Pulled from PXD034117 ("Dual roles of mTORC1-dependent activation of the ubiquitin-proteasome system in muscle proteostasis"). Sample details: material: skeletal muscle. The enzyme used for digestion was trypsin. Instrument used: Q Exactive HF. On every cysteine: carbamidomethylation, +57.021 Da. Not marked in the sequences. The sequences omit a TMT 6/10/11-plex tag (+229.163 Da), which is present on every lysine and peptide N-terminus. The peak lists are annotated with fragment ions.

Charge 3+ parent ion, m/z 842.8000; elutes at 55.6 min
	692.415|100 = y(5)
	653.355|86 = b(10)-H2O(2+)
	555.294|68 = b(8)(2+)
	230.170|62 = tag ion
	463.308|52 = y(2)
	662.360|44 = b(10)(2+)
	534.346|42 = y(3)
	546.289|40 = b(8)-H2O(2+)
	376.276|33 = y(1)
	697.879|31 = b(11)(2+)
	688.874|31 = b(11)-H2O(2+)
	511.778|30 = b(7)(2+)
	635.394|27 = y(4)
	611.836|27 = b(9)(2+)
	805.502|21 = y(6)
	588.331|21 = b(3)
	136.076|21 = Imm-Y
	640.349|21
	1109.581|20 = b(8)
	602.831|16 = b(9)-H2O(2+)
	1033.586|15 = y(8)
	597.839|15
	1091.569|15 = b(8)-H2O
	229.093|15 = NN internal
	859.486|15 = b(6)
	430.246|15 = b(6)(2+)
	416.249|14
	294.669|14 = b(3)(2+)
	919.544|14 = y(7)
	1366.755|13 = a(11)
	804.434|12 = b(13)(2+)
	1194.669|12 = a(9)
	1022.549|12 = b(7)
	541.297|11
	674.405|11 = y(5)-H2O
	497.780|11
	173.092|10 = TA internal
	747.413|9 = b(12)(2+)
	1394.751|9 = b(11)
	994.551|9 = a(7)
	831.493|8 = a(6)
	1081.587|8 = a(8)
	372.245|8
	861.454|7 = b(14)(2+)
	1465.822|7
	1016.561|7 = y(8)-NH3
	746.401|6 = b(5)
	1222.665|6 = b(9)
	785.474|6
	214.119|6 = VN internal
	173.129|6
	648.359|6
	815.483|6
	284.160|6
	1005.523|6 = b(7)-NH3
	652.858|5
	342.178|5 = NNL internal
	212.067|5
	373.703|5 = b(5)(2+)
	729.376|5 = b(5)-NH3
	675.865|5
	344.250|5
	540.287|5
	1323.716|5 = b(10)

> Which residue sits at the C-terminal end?
Lysine (K)

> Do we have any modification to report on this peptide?
Negative.

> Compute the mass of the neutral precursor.
The expression (m/z − 1.00728) × 3 evaluates to 2525.378 Da.

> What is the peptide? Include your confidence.
  RSDTGLYSITAVNNLGTASK (90%)